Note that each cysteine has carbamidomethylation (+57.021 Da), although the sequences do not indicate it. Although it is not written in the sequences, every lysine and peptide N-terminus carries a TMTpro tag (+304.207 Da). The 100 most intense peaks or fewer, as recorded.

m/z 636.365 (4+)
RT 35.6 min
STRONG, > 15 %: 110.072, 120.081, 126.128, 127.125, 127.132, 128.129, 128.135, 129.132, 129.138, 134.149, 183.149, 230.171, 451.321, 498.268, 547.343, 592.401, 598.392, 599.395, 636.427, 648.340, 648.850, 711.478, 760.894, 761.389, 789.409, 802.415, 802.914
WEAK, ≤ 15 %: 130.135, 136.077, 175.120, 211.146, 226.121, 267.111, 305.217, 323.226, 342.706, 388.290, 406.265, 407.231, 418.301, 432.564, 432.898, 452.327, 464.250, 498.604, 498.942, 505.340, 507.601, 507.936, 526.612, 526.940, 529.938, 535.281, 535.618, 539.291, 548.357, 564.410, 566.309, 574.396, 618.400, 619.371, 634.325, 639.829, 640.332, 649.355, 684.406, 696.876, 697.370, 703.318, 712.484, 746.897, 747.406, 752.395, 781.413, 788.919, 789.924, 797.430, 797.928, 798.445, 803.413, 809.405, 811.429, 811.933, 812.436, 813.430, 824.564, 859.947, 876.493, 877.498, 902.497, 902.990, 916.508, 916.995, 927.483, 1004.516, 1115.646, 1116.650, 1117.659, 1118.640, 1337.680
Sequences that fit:
  LEHENPRDPQTPLIFK	99%
Theoretical neutral mass: 2541.4201 Da; Bond coverage: 13 of 15; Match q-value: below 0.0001; Protein match: Presequence protease, mitochondrial (Pitrm1, Q8K411); Location: 184-199; Order taken from the database: P6-D8
Matched peaks: 451.32 is y(1) | 598.39 is y(2) | 711.48 is y(3) | 824.56 is y(4) | 418.30 is b(1) | 547.34 is b(2) | 684.41 is b(3) | 342.71 is b(3) 2+ | 407.23 is b(4) 2+ | 927.48 is b(5) | 464.25 is b(5) 2+ | 648.34 is b(8) 2+ | 432.56 is b(8) 3+ | 696.88 is b(9) 2+ | 760.89 is b(10) 2+ | 507.60 is b(10) 3+ | 811.43 is b(11) 2+ | 859.95 is b(12) 2+ | 639.83 is b(8)-NH3 2+ | 752.40 is b(10)-NH3 2+ | 802.42 is b(11)-H2O 2+ | 183.15 is int PL-CO | 211.15 is int PL | 226.12 is int PQ | 267.11 is int EH | 110.07 is H immonium | 120.08 is F immonium | 305.22 is tag ion | 126.13 is reporter | 127.13 is reporter | 127.13 is reporter | 128.13 is reporter | 128.14 is reporter | 129.13 is reporter | 129.14 is reporter | 130.14 is reporter | 134.15 is reporter | 432.90 is b(8) 3+ 13C | 452.33 is y(1) 13C | 507.94 is b(10) 3+ 13C | 599.40 is y(2) 13C | 640.33 is b(8)-NH3 2+ 13C | 712.48 is y(3) 13C | 761.39 is b(10) 2+ 13C | 802.91 is b(11)-H2O 2+ 13C | 803.41 is b(11)-H2O 2+ 13C2 | 811.93 is b(11) 2+ 13C | 812.44 is b(11) 2+ 13C2

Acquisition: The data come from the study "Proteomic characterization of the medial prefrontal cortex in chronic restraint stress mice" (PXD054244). The origin of the sample is Mus musculus. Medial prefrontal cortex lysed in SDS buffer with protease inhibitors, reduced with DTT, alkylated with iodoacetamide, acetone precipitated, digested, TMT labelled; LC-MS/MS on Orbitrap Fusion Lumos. Sample details: material: medial prefrontal cortex. Cleavage enzyme: trypsin. Spectra were acquired on Orbitrap Fusion Lumos.